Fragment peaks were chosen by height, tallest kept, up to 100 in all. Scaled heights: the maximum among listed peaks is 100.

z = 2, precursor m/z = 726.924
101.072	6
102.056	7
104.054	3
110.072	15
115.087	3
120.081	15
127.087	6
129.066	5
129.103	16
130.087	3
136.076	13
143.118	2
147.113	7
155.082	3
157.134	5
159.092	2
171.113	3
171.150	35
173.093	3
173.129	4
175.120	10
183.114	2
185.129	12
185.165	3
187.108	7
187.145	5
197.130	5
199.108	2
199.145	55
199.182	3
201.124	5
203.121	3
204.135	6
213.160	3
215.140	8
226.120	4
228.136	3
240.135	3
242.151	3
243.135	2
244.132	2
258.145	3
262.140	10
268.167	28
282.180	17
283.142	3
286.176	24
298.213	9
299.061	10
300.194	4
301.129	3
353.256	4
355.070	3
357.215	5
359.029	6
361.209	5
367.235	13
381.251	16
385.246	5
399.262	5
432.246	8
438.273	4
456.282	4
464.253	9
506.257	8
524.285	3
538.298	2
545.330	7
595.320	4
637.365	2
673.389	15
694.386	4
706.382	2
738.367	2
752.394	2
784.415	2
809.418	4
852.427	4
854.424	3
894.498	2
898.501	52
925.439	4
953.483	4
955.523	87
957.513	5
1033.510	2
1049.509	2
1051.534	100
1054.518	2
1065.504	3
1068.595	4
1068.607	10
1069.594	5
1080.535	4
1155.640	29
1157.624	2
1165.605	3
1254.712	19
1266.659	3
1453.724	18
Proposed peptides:
* VVVSLGPQGALAVDK, probability 99%
Mods: none
Theoretical neutral mass: 1451.8348 Da
Share of listed intensity explained: 59%
Residues whose order the peaks leave open: P7-Q8, G9-A10
Explained peaks: [(147.113, "y1"), (262.140, "y2"), (361.209, "y3"), (432.246, "y4"), (545.330, "y5"), (673.389, "y7"), (898.501, "y9"), (955.523, "y10"), (1068.607, "y11"), (1155.640, "y12"), (1254.712, "y13"), (199.145, "b2"), (298.213, "b3"), (385.246, "b4"), (129.103, "y1-H2O"), (130.087, "y1-NH3"), (244.132, "y2-H2O"), (784.415, "y8-NH3"), (367.235, "b4-H2O"), (171.150, "a2"), (127.087, "int. GP-CO"), (129.066, "int. GA"), (143.118, "int. LG-CO"), (155.082, "int. GP"), (157.134, "int. AL-CO"), (171.113, "int. LG"), (173.129, "int. SL-CO"), (183.114, "int. SL-H2O"), (185.129, "int. AL"), (187.108, "int. VS"), (201.124, "int. SL"), (226.120, "int. PQ"), (240.135, "int. SLG-H2O"), (242.151, "int. GAL"), (258.145, "int. SLG"), (268.167, "int. LGP"), (282.180, "int. VSL-H2O"), (283.142, "int. GPQ"), (286.176, "int. VVS"), (300.194, "int. VSL"), (357.215, "int. VSLG"), (399.262, "int. VVSL"), (538.298, "int. PQGALA"), (101.072, "immonium Q")]

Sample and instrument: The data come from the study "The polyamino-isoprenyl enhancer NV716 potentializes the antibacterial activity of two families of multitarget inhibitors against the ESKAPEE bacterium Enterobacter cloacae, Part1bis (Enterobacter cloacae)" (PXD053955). Organism(s): Enterobacter cloacae. Recorded for this sample: strain: ATCC 23355; material: cell lysate; extract: streptavidin enrichment of click-labelled proteins. The enzyme used for digestion was trypsin. Recorded on Q Exactive Plus. These are deconvoluted peaks, so an ion of higher charge, the precursor included, can appear at its 1+ m/z.